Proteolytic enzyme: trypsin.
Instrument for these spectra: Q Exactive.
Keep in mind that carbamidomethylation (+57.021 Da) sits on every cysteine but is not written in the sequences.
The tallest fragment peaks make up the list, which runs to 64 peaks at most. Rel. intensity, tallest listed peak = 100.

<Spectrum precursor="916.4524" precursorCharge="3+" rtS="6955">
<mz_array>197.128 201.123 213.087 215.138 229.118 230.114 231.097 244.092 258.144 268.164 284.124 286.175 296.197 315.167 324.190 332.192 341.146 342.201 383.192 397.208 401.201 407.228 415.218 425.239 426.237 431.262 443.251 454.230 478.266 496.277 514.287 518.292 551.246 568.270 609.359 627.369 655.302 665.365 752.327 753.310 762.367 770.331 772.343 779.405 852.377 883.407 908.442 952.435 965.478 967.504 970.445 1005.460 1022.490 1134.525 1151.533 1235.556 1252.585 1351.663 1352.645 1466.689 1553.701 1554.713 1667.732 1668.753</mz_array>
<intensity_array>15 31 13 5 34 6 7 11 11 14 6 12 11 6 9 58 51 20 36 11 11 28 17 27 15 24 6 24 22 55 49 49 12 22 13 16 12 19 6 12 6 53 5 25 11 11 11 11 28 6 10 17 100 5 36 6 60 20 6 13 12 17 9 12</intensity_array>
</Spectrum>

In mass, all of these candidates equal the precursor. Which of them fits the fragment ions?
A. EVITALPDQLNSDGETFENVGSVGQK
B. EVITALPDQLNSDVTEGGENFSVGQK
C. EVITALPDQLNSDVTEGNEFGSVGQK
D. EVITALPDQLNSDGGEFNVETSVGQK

B fits best. Matched b and y ions per candidate: 13 for A, 20 for B, 17 for C and 13 for D.

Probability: 0.99
Assignments: 197.128 internal-IT-H2O, 201.123 a2, 213.087 internal-PD, 215.138 internal-IT, 229.118 b2, 231.097 internal-TE, 244.092 internal-DQ, 258.144 y2-NH3, 268.164 internal-ITA-H2O, 286.175 internal-ITA, 315.167 y3-NH3, 324.190 b3-H2O, 332.192 y3, 341.146 internal-PDQ, 342.201 b3, 397.208 internal-ALPD, 425.239 b4-H2O, 431.262 y4, 443.251 b4, 454.230 internal-LPDQ, 496.277 b5-H2O, 514.287 b5, 518.292 y5, 568.270 internal-PDQLN, 609.359 b6-H2O, 627.369 b6, 655.302 internal-PDQLNS, 665.365 y6, 762.367 y7-NH3, 779.405 y7, 908.442 y8, 965.478 y9, 967.504 b9, 1005.460 y10-NH3, 1022.490 y10, 1134.525 y11-NH3, 1151.533 y11, 1235.556 y12-NH3, 1252.585 y12, 1351.663 y13, 1466.689 y14, 1553.701 y15, 1554.713 y15 isotope, 1667.732 y16